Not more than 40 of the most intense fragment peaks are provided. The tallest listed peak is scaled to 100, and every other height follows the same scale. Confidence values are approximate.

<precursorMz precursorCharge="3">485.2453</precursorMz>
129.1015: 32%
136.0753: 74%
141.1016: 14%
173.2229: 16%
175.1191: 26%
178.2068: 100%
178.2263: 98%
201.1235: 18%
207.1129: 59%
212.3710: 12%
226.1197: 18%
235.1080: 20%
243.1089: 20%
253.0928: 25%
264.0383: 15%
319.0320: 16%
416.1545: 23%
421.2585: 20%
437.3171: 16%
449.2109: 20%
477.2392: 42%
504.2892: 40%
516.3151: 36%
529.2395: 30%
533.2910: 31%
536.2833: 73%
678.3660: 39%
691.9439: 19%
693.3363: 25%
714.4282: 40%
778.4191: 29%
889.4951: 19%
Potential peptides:
* HDYIFK(gg)DVFR - 99%
Formula: C68H96N18O18 | Calculated mass: 1452.7150 Da | Bond coverage: 7 of 9 | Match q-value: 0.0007 | Protein's organism: Homo sapiens
Ions assigned: imm Y 136.0753, y1 175.1191, b2 253.0928, b3 416.1545, y3 421.2585, b4 529.2395, y4 536.2833, y5 778.4191

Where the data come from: The sample material stems from Homo sapiens. Sample conditions: strain: HEK293T; material: cells; genotype: mysterin RING finger mutant (H4014N) overexpression; extract: K-ε-GG ubiquitin remnant peptide enrichment. Digestion of the proteins employed trypsin. Setup: Orbitrap Fusion Lumos, HCD.